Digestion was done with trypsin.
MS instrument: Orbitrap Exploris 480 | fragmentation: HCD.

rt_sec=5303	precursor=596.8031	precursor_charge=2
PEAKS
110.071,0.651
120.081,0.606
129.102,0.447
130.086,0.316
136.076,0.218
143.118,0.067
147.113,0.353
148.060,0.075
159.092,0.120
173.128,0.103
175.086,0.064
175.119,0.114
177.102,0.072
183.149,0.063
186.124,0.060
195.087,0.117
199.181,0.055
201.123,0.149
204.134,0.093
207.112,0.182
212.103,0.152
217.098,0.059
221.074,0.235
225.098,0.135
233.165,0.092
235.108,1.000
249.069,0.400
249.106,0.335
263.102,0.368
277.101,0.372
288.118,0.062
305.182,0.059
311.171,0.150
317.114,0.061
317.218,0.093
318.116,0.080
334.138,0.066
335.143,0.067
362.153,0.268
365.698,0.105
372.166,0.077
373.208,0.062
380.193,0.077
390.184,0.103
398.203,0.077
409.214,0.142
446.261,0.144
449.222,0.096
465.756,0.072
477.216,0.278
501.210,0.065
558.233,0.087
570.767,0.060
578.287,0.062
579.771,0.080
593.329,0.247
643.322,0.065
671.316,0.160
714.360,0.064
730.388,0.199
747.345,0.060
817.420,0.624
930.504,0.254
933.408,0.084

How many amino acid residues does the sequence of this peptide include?
10 residues long.

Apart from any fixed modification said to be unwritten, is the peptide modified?
The answer is no.

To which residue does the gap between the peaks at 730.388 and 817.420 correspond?
The two peaks differ by 87.032; this matches serine (S), residue mass 87.032.

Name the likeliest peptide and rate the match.
DFISHFEGLK (confidence 99%)

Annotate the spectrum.
235.108 -> a2 | 110.071 -> Imm-H | 817.420 -> y7 | 120.081 -> Imm-F | 129.102 -> y1-H2O | 263.102 -> b2 | 147.113 -> y1 | 130.086 -> y1-NH3 | 930.504 -> y8 | 593.329 -> y5 | 730.388 -> y6 | 201.123 -> int IS | 446.261 -> y4 | 409.214 -> y7++ | 225.098 -> int SH | 365.698 -> y6++ | 173.128 -> int IS-CO | 317.218 -> y3 | 933.408 -> b8 | 372.166 -> int SHF | 465.756 -> y8++ | 334.138 -> int FEG | 501.210 -> int SHFE | 747.345 -> b6

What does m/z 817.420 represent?
At m/z 817.420: y7, corresponding to the last 7 residues (SHFEGLK), charge 1+.

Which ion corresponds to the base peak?
Peak at m/z 235.108, assigned a2: the first 2 residues (DF), charge 1+, minus CO.